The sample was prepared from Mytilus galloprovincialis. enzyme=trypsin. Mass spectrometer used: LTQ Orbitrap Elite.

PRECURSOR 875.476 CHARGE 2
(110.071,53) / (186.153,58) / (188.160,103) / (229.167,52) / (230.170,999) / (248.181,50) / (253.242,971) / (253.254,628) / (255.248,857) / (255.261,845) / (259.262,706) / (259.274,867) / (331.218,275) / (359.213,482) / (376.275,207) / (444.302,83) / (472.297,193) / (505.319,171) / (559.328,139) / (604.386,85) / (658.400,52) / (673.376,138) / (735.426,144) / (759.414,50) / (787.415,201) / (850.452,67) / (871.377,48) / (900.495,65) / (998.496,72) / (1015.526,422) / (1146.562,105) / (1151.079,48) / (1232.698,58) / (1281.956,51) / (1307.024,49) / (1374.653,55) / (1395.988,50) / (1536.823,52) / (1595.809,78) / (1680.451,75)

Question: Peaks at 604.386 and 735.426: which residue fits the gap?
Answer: The step is 131.040; methionine (M) has residue mass 131.040 and matches it.

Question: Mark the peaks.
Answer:
376.275: y1 +K[+229.1629]
505.319: y2 +E
604.386: y3 +V
735.426: y4 +M
850.452: y5 +D
359.213: b1 +[+229.1629]-E
472.297: b2 +L
559.328: b3 +S
673.376: b4 +N
787.415: b5 +N
900.495: b6 +L
1015.526: b7 +D
1146.562: b8 +M
998.496: b7-17
331.218: a1
444.302: a2
759.414: a5
230.170: intact tag

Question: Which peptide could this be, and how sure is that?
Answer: {"[+229.1629]-ELSNNLDMVEK[+229.1629]": "very strong, 99%"}

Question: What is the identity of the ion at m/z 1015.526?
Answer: m/z 1015.526: b7, the first 7 residues (ELSNNLD), charge 1+.